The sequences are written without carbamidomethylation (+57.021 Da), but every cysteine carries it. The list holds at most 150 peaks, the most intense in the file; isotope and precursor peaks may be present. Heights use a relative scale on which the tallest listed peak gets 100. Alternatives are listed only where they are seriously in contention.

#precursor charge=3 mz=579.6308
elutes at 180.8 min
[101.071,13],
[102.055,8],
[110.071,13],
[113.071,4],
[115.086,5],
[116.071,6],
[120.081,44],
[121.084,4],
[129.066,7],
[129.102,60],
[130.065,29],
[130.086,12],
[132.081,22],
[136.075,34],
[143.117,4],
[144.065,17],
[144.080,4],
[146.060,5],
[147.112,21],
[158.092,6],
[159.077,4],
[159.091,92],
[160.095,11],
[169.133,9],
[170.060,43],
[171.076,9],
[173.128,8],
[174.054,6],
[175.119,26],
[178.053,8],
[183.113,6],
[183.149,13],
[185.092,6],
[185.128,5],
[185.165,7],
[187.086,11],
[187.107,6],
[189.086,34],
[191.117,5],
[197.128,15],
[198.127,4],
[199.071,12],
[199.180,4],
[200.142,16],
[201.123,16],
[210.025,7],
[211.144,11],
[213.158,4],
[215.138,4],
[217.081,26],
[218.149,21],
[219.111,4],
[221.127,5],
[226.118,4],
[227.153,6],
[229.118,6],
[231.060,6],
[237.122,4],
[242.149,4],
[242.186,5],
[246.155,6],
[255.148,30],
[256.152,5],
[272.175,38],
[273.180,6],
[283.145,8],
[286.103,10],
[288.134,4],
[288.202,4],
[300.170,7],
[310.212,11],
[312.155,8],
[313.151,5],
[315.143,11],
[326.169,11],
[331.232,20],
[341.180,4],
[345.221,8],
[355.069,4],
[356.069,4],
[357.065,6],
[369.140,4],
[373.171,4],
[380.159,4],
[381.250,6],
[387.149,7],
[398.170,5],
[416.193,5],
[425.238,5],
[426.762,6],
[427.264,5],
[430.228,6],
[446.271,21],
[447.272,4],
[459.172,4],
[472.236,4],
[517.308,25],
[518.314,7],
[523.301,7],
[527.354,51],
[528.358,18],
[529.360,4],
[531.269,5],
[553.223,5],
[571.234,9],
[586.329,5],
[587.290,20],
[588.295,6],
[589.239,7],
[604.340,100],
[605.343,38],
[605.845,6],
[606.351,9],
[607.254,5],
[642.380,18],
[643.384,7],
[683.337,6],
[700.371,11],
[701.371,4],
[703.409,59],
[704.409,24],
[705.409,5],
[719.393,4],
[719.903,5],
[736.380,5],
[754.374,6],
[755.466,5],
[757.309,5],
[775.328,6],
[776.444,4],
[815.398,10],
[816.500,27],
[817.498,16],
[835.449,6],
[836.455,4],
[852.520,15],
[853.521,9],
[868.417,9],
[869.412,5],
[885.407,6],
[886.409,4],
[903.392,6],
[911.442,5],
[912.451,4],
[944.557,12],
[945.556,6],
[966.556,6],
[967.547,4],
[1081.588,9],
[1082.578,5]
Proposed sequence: DTSTTTWQIVSATVAR - almost certain, 99%
Modified residues: none
Chemical formula: C74H121N21O27
Theoretical neutral mass: 1735.8741 Da
Mass error: -2.0 ppm
Intensity explained: 33%
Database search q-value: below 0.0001
Source protein: Titin (TTN, Q8WZ42)
Organism: Homo sapiens
Explained peaks:
- 604.340: y6
- 159.091: imm. W
- 703.409: y7
- 605.343: y6 iso1
- 189.086: a2
- 175.119: y1
- 217.081: b2
- 517.308: y5
- 704.409: y7 iso1
- 446.271: y4
- 101.071: imm. Q
- 199.071: b2-18
- 944.557: y9
- 160.095: imm. W iso1
- 286.103: b3-18
- 606.351: y6 iso2
- 345.221: y3
- 518.314: y5 iso1
- 387.149: b4-18
- 589.239: b6-18
- 945.556: y9 iso1
- 246.155: y2
- 775.328: b7-18
- 158.092: y1-17
- 705.409: y7 iso2
- 416.193: internal TWQ
- 607.254: b6
- 586.329: y6-18
- 447.272: y4 iso1
Probably mixed in: WLDLKDNPLDPVLAK, charge 3, m/z 579.66; its peaks: y1 147.112, y2 218.149, b2 300.170, y3 331.232, y5 527.354, y6 642.380, y7 755.466, y8 852.520, y9 966.556, y10 1081.588

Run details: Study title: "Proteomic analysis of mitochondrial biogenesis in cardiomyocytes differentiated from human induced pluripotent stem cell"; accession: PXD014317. Species listed for the study: Homo sapiens and Mus musculus. Experimental condition: material: iPSC-derived cardiomyocytes; time: day 105 of differentiation; extract: mitochondria-enriched protein extract. Protein cleavage by trypsin. The experiment used Q Exactive as its mass spectrometer.